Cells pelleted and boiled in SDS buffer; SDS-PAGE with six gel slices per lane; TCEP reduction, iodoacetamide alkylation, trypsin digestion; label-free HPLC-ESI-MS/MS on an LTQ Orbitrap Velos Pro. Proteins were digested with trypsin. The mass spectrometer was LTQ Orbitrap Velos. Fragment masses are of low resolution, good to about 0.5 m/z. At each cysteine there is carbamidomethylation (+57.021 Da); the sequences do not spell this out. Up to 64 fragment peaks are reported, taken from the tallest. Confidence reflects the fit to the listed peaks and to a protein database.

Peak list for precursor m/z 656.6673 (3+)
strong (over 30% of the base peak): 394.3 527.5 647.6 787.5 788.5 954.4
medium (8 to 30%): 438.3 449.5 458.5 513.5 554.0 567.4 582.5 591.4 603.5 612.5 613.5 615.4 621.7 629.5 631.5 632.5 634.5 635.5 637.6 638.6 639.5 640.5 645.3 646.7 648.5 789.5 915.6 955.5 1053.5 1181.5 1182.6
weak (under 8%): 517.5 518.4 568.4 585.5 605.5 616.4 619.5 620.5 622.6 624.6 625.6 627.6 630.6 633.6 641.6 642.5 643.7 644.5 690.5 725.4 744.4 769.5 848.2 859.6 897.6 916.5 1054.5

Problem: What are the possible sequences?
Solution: LPQVEGTGGDVQPSSELVR
Certainty: 0.99
Could also be: nothing close

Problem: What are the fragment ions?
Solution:
787.5 y7
394.3 y7++
527.5 b11++
788.5 y7 isotope
954.4 b10
591.4 b12++
1181.5 b12
582.5 b12-H2O++
915.6 y8
567.4 b5
955.5 b10 isotope
438.3 b4
458.5 y8++
1182.6 b12 isotope
1053.5 b11
603.5 y5
848.2 b17++
725.4 b7
1054.5 b11 isotope
690.5 y6
916.5 y8 isotope
568.4 b5 isotope
769.5 y7-H2O

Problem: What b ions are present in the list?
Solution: b4, b5, b7, b10, b11, b12 and b17.

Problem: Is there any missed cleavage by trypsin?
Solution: The peptide contains none.

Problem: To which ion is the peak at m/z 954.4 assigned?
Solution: The ion b10 accounts for m/z 954.4: the first 10 residues (LPQVEGTGGD), charge 1+.

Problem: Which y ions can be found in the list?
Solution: y5, y6, y7 and y8.